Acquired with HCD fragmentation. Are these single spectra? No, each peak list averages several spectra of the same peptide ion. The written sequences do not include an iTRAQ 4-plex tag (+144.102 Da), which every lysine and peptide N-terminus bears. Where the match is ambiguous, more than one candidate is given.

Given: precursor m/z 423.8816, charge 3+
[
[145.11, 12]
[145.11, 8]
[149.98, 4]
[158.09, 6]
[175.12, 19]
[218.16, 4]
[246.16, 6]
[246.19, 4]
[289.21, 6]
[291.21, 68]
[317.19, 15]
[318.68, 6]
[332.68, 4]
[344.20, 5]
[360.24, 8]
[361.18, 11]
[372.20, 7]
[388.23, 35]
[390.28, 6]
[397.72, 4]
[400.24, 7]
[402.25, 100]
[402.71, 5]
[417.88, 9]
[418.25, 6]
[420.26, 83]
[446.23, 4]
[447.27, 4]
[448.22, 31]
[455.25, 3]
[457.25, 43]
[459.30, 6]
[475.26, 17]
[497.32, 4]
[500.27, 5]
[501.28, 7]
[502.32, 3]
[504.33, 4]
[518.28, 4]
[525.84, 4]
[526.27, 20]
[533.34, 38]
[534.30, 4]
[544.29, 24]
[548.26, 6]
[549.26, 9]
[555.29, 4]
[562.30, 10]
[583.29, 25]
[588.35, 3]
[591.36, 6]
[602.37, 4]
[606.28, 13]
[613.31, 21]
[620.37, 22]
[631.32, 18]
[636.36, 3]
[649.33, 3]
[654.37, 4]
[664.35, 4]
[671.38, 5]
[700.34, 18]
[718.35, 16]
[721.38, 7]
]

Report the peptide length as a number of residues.
Residues: 10.

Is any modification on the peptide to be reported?
No.

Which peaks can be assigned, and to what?
y1 at 175.12, y3 at 361.18, y4 at 448.22, y5 at 549.26, y6 at 606.28, b4 at 664.35, b4^2 at 332.68, b5 at 721.38, b9^2 at 548.26, y1-NH3 at 158.09, b3-NH3 at 518.28, b6-H2O^2 at 402.71, b7-H2O^2 at 446.23, a4 at 636.36, parent-H2O^3 at 417.88, whole tag at 145.11

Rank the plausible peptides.
RFSEGTSADR
Reliability: near certain, 99%
Other contenders: none close